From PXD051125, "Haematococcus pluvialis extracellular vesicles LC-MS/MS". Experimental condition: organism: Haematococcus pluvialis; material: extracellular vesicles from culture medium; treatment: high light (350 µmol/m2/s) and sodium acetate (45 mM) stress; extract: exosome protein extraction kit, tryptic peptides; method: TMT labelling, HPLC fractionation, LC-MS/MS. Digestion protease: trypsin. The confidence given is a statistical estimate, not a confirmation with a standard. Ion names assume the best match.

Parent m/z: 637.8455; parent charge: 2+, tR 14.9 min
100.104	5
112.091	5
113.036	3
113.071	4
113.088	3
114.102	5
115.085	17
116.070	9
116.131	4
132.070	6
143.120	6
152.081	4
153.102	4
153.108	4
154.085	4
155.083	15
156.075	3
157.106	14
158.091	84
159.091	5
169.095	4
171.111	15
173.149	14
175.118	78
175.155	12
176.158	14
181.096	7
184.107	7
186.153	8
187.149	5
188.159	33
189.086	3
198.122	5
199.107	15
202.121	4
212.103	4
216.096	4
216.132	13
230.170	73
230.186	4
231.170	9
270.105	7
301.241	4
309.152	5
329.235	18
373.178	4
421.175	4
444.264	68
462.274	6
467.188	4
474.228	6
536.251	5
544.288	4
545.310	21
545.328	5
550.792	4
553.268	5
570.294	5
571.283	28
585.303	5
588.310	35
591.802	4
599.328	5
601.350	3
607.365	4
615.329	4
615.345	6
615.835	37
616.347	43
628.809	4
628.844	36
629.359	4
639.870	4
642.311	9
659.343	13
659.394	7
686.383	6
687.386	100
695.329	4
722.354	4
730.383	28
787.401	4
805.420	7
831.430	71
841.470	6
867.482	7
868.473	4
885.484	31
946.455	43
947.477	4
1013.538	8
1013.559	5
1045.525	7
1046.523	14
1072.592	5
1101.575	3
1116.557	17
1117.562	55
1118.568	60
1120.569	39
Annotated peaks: {"y1 +R": 175.12, "y5": 588.31, "y6 +A": 659.34, "y7 +A": 730.38, "y8 +T": 831.43, "y9 +D": 946.46, "b1 +(tmt)-V": 329.24, "b2 +D": 444.26, "b3 +T": 545.31, "b4 +A": 616.35, "b5 +A": 687.39, "b7 +PT": 885.48, "b8 +Q": 1013.54, "y1-H2O": 157.11, "y1-NH3": 158.09, "y3-NH3": 373.18, "y4-NH3": 474.23, "y5-H2O": 570.29, "y5-NH3": 571.28, "y6-NH3": 642.31, "b7-H2O": 867.48, "a1": 301.24, "a5": 659.39, "p-H2O 2+": 628.84, "internal AP": 169.10, "internal PT-CO": 171.11, "internal PT-H2O": 181.10, "internal PT": 199.11, "internal QS": 216.10, "intact tag": 230.17}
Potential peptides:
1) (tmt)-VDTAAPTQSR	firm
Mods: a TMT 6/10/11-plex tag on the N-terminus
Theoretical neutral mass: 1273.6829 Da
Precursor mass error: -5.1 ppm
Protein match: Transmembrane protein (HaLaN_04152, A0A699YQP2)
Position in protein: 74-83
Measured neutral mass: 1273.676 Da
Residues the ladder does not order: P6-T7